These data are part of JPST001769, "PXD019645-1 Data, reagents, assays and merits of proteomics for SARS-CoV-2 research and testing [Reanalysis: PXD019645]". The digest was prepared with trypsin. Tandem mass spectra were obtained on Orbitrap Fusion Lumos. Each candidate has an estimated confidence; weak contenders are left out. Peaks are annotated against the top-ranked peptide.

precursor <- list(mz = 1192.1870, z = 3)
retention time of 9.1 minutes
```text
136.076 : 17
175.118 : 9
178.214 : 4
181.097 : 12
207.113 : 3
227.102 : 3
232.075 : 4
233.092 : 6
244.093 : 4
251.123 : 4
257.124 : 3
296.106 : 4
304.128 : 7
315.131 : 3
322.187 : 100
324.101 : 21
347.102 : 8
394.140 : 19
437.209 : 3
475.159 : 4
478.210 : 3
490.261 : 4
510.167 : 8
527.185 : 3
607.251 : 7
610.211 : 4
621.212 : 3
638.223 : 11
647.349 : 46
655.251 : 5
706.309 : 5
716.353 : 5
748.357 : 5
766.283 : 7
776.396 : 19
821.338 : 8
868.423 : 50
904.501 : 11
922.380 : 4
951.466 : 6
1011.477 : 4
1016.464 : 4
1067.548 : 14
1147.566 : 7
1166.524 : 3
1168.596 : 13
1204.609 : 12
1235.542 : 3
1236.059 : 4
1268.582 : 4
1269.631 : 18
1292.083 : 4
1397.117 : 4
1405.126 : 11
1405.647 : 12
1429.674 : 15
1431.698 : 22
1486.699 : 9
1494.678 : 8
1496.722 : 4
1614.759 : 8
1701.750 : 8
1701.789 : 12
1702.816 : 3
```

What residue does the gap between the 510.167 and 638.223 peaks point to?
Taking the difference yields 128.056, in agreement with glutamine (Q), residue mass 128.059.

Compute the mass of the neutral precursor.
With 1.00728 as the proton mass, (m/z − 1.00728) × 3 = 3573.539 Da.

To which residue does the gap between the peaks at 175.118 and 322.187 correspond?
A gap of 147.069 fits phenylalanine (F), residue mass 147.068.

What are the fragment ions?
175.118 y1; 322.187 y2; 437.209 y3; 647.349 y5; 776.396 y6; 904.501 y7; 1067.548 y8; 1168.596 y9; 1269.631 y10; 1429.674 y11; 1486.699 y12; 1614.759 y14; 1701.789 y15; 1166.524 y21++; 1292.083 y23++; 1405.126 y25++; 324.101 b2; 510.167 b4; 638.223 b5; 766.283 b6; 296.106 a2; 227.102 internal-PE; 232.075 internal-C(+57.02)A; 244.093 internal-DQ; 257.124 internal-QQ; 315.131 internal-ADQ; 347.102 internal-C(+57.02)AD; 475.159 internal-C(+57.02)ADQ; 706.309 internal-PENHEV; 136.076 Y immonium

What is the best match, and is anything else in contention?
YC(+57.02)ADQQPENHEVDTSVSGAGC(+57.02)TTYKEPLDFR (almost certain, 99%)